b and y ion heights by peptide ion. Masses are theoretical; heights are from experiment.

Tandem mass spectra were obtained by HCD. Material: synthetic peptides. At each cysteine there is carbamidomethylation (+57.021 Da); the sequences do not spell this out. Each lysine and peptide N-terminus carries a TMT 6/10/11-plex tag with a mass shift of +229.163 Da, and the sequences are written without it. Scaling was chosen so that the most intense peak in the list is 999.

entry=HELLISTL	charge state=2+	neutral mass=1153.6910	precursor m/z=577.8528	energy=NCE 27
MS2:
132.102, 80 y1
233.150, 559 y2
320.182, 290 y3
361.724, 909 b4++
367.229, 30 b1
418.266, 579 b5++
433.266, 50 y4
461.782, 290 b6++
496.272, 90 b2
512.305, 60 b7++
546.350, 20 y5
609.356, 330 b3
722.440, 999 b4
835.524, 809 b5
922.556, 250 b6
1023.604, 20 b7

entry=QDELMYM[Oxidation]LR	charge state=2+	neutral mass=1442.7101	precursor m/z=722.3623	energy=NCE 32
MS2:
175.119, 649 y1
288.203, 170 y2
358.229, 280 b1
473.256, 709 b2
602.298, 420 b3
715.382, 649 b4
842.426, 80 y6
846.423, 999 b5
971.469, 140 y7
1009.486, 579 b6
1086.496, 130 y8
1156.522, 120 b7

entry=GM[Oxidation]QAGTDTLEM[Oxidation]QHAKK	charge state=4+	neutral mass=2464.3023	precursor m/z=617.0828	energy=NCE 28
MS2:
367.270, 143 y2++
376.276, 71 y1
402.789, 428 y3++
406.246, 143 y6+++
449.260, 143 y7+++
471.318, 571 y4++
486.955, 143 y8+++
520.638, 357 y9+++
535.348, 357 y5++
558.980, 71 y10+++
562.286, 285 b3
592.662, 214 y11+++
608.865, 571 y6++
611.670, 214 y12+++
633.323, 214 b4
635.349, 71 y13+++
673.387, 999 y7++
690.344, 143 b5
697.352, 71 b15+++
729.929, 285 y8++
780.453, 214 y9++
791.392, 71 b6
831.377, 71 b13++
837.966, 285 y10++
888.490, 71 y11++
906.419, 143 b7
917.001, 214 y12++
1007.467, 143 b8

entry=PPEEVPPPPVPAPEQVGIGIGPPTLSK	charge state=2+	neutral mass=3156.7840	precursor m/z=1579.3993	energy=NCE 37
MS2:
327.223, 20 b1
376.276, 120 y1
463.308, 130 y2
553.318, 160 b3
576.392, 60 y3
677.440, 10 y4
682.361, 999 b4
774.492, 50 y5
781.429, 669 b5
871.545, 320 y6
878.482, 260 b6
928.567, 400 y7
945.549, 40 y17++
975.535, 50 b7
1041.651, 50 y8
1092.135, 150 y20++
1098.672, 170 y9
1140.662, 90 y21++
1189.188, 160 y22++
1211.756, 30 y10
1268.778, 130 y11
1367.846, 20 y12
1436.799, 10 b12
1722.000, 20 y15
1890.090, 10 y17

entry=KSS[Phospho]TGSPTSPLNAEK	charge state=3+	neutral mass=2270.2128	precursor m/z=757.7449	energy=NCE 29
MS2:
294.218, 70 b1++
337.734, 120 b2++
376.276, 639 y1
421.233, 130 b3++
450.771, 649 y6++
471.757, 80 b4++
494.287, 250 y7++
500.267, 210 b5++
505.318, 440 y2
543.783, 539 b6++
576.355, 490 y3
587.428, 70 b1
592.310, 140 b7++
593.337, 470 y9++
642.834, 80 b8++
686.350, 190 b9++
690.398, 659 y4
803.482, 180 y5
848.440, 110 b12++
883.958, 80 b13++
900.535, 999 y6
948.479, 70 b14++
987.567, 260 y7
1088.615, 80 y8
1185.668, 619 y9
1272.700, 70 y10
1430.769, 60 y12

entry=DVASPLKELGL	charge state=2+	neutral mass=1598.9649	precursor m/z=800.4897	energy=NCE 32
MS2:
132.102, 20 y1
345.197, 400 b1
444.266, 310 b2
515.303, 360 b3
585.368, 330 b7++
602.335, 440 b4
649.890, 879 b8++
706.432, 999 b9++
734.942, 529 b10++
788.508, 160 y5
812.472, 100 b6
998.645, 649 y7
1085.677, 400 y8
1156.714, 380 y9
1255.782, 310 y10